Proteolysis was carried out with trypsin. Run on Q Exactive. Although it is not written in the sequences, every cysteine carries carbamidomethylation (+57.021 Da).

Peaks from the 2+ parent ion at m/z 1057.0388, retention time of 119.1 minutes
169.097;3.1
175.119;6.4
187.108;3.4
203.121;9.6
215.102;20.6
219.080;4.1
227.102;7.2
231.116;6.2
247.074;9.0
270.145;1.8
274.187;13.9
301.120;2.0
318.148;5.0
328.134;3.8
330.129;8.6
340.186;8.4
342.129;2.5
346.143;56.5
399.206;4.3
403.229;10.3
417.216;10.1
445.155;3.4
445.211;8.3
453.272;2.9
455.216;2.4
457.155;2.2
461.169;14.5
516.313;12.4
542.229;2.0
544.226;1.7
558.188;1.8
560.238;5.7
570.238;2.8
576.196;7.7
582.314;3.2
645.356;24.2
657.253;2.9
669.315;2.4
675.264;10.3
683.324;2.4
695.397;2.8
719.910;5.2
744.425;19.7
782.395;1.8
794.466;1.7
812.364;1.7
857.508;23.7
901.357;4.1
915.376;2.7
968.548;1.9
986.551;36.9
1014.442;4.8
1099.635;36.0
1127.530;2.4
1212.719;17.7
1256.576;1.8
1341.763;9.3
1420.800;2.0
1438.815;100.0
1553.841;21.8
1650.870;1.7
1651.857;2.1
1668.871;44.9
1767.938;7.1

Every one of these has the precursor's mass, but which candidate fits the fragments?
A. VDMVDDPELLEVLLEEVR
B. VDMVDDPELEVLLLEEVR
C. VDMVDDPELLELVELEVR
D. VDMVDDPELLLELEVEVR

Best fit: C
Counting the matched b and y ions gives 23 for A, 19 for B, 25 for C and 21 for D.

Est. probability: 99%
Assigned peaks:
175.119: y1
187.108: a2
203.121: int(MV-CO)
215.102: b2
219.080: int(DM-CO)
227.102: int(PE)
231.116: int(MV)
247.074: int(DM)
274.187: y2
318.148: a3
328.134: b3-H2O
330.129: int(VDD)
340.186: int(PEL)
342.129: int(DPE)
346.143: b3
403.229: y3
417.216: a4
445.211: b4
453.272: int(PELL)
455.216: int(DPEL)
457.155: int(DDPE)
461.169: int(DMVD)
516.313: y4
542.229: b5-H2O
560.238: b5
582.314: int(PELLE)
645.356: y5
657.253: b6-H2O
675.264: b6
695.397: int(PELLEL)
719.910: y12^2
744.425: y6
857.508: y7
901.357: b8
968.548: y8-H2O
986.551: y8
1014.442: b9
1099.635: y9
1127.530: b10
1212.719: y10
1256.576: b11
1341.763: y11
1420.800: y12-H2O
1438.815: y12
1553.841: y13
1650.870: y14-H2O
1668.871: y14
1767.938: y15